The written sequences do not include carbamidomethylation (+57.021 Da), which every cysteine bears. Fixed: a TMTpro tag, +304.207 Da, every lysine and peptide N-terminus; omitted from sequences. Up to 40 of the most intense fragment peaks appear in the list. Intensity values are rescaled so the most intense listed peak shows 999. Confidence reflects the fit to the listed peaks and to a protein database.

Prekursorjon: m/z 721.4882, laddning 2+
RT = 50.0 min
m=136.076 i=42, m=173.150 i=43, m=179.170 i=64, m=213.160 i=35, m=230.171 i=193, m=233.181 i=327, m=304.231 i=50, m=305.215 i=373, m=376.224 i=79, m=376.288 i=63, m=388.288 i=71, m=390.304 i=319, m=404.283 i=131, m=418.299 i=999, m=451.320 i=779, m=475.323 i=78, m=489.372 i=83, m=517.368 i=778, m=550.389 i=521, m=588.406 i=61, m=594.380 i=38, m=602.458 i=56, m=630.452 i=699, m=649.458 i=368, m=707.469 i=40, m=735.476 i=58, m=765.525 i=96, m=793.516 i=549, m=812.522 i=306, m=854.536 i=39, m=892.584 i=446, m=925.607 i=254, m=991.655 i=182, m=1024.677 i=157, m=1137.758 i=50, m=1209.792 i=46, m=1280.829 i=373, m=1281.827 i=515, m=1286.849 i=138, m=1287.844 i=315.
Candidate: LVLYVVK
Match probability: 99%
Modifications: only the fixed ones
Cleavages seen: 6 of 6
Protein: 2-5A-dependent ribonuclease (RNASEL, Q05823)
Precursor neutral mass: 1440.962 Da
Fragment matches:
ion	m/z
y1	451.320
y2	550.389
y3	649.458
y4	812.522
y5	925.607
y6	1024.677
b1	418.299
b2	517.368
b3	630.452
b4	793.516
b5	892.584
b6	991.655
a1	390.304
a2	489.372
a3	602.458
a4	765.525
int. VL	213.160
int. VLY	376.224
Y immonium	136.076
whole tag	305.215

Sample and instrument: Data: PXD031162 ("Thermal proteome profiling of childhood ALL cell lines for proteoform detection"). In terms of species, the sample is from Homo sapiens. Sample conditions: material: cells; health: childhood B cell precursor acute lymphoblastic leukemia; extract: soluble protein after heat treatment; fraction: 56. The digest was prepared with trypsin. How were the spectra acquired? On Q Exactive HF, using HCD.